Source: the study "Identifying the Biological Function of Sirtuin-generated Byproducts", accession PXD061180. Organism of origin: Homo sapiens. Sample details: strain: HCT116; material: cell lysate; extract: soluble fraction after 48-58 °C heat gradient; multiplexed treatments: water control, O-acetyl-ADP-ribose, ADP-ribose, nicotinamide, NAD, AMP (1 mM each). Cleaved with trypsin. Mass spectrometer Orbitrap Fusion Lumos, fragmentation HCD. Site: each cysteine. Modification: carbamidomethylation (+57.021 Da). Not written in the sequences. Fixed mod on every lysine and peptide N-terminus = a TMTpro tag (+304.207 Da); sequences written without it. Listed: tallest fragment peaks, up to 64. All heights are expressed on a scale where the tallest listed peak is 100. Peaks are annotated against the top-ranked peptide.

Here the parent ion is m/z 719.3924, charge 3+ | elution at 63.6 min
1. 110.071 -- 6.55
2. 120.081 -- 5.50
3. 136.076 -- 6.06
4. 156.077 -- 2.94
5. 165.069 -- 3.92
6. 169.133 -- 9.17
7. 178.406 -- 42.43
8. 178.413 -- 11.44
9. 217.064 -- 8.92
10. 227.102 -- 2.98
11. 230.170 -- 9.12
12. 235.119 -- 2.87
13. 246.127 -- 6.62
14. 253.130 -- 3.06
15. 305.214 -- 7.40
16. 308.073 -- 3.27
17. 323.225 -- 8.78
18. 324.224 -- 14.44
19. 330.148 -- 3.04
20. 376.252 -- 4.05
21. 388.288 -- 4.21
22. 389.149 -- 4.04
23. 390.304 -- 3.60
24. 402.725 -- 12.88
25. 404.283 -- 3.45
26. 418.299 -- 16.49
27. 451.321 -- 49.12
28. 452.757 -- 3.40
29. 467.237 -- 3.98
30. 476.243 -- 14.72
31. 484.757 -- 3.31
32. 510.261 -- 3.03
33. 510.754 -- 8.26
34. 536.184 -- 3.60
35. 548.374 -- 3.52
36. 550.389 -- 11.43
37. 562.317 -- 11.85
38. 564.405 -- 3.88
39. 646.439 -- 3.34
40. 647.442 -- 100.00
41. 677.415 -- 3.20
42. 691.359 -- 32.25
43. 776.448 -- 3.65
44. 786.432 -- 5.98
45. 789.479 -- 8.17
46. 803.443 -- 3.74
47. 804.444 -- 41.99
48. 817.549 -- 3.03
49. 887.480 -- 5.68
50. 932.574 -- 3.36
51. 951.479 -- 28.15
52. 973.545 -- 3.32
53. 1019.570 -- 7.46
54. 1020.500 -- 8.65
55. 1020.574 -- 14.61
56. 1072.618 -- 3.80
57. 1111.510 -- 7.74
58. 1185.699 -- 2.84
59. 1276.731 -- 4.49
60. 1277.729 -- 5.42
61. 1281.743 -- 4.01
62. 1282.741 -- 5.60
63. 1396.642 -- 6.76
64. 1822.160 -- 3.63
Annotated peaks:
  451.321 y1
  550.389 y2
  647.442 y3
  324.224 y3^2+
  817.549 y5
  932.574 y6
  376.252 b1
  562.317 b3
  691.359 b4
  804.444 b5
  951.479 b6
  1111.510 b7
  1396.642 b10
  786.432 b5-18
  887.480 b6-64
  776.448 a5
  308.073 internal-M[+15.9949]C
  389.149 internal-CID
  536.184 internal-M[+15.9949]CID
  305.214 intact tag
Peptide candidates:
1) AADELM[+15.9949]CIDGIPVK - 0.99
Theoretical neutral mass: 2155.1514 Da
Matched intensity: 54%
Taxon: Homo sapiens
Precursor neutral mass: 2155.155 Da